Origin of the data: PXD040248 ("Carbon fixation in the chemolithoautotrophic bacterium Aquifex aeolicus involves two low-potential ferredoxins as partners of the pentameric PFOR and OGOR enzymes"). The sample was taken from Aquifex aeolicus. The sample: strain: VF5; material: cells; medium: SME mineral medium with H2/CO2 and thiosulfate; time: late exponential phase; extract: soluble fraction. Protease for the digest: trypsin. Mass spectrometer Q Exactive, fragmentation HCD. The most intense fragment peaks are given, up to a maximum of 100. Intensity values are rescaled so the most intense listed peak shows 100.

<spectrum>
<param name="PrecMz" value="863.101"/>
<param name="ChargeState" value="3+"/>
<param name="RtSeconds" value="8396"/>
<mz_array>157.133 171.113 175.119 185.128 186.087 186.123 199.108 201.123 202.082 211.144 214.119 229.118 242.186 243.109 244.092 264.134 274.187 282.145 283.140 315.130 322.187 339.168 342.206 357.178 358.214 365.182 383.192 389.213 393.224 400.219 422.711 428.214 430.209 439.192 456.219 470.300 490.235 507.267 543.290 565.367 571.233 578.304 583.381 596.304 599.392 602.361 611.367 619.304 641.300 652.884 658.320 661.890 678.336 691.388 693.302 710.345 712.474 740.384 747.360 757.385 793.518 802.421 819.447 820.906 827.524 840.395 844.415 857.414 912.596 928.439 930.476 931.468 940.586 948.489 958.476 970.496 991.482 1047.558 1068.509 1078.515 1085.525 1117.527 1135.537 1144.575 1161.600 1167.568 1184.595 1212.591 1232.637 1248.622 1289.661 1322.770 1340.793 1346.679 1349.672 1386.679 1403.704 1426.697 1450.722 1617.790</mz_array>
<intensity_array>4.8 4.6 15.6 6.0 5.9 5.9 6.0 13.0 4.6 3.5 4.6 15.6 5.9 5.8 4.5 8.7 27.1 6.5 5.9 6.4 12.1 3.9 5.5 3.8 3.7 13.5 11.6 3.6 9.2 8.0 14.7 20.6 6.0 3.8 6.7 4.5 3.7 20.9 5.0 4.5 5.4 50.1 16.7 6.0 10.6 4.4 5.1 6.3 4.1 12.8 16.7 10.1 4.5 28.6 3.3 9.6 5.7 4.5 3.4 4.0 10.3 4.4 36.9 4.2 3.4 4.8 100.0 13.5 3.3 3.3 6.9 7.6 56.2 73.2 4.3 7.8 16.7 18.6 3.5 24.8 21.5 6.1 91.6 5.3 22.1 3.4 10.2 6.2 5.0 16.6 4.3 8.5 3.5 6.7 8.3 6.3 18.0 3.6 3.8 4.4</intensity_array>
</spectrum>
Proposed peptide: LAGGEPANFLDVGGGANVEQIANAFR 99%
Mods: none; Formula: C113H175N33O37; Monoisotopic mass: 2586.2827 Da; Observed mass: 2586.281 Da
Explained peaks:
- 175.119: y1
- 322.187: y2
- 393.224: y3
- 507.267: y4
- 578.304: y5
- 691.388: y6
- 819.447: y7
- 948.489: y8
- 1047.558: y9
- 1161.600: y10
- 1232.637: y11
- 1289.661: y12
- 1346.679: y13
- 1403.704: y14
- 1617.790: y16
- 185.128: b2
- 428.214: b5
- 596.304: b7
- 710.345: b8
- 857.414: b9
- 970.496: b10
- 1085.525: b11
- 1184.595: b12
- 1426.697: b16
- 802.421: y7-NH3
- 930.476: y8-H2O
- 931.468: y8-NH3
- 1144.575: y10-NH3
- 1386.679: y14-NH3
- 840.395: b9-NH3
- 1167.568: b12-NH3
- 157.133: a2
- 400.219: a5
- 186.087: internal AGG
- 214.119: internal VGG
- 243.109: internal GAN
- 244.092: internal GGE
- 283.140: internal PAN
- 315.130: internal AGGE
- 339.168: internal VEQ-H2O
- 357.178: internal VEQ
- 430.209: internal PANF
- 543.290: internal PANFL
- 658.320: internal PANFLD
Looks chimeric with: DILKLPLFPTTTIGSFPQTEDVR, charge 3, m/z 863.47; its peaks: b2 229.118, y2 274.187, y3 389.213, b4 470.300, b5 583.381, y5 619.304, y6 747.360, b7 793.518, y7 844.415, b8 940.586, y8 991.482, y9 1078.515, y10 1135.537, y11 1248.622, y12 1349.672, y13 1450.722